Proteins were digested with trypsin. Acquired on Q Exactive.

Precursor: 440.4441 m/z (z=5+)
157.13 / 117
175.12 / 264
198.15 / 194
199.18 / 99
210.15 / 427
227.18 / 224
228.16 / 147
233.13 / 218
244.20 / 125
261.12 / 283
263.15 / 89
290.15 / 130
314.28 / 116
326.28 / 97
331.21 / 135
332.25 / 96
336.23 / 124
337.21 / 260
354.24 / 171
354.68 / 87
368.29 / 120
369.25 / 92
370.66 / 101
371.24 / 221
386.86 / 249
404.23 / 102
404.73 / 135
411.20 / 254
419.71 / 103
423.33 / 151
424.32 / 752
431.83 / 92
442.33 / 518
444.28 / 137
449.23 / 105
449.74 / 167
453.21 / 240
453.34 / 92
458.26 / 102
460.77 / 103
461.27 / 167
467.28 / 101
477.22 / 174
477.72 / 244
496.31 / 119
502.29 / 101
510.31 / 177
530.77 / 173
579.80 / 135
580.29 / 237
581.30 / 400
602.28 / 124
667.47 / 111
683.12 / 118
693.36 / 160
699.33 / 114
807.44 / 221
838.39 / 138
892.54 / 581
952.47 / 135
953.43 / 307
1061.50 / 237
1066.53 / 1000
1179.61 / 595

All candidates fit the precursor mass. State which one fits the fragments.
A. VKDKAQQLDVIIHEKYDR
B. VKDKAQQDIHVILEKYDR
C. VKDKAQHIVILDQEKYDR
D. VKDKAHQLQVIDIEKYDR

Which one? C, VKDKAQHIVILDQEKYDR. The matched b and y ions number 4 for A, 4 for B, 13 for C and 7 for D.

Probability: 99%
Explained peaks: 175.12: y1, 263.15: b5-NH3 2+, 290.15: y2, 404.23: b7 2+, 411.20: y6-NH3 2+, 419.71: y6 2+, 453.21: y3, 460.77: b8 2+, 477.22: y7 2+, 510.31: b9 2+, 581.30: y4, 807.44: b7, 953.43: y7, 1066.53: y8, 1179.61: y9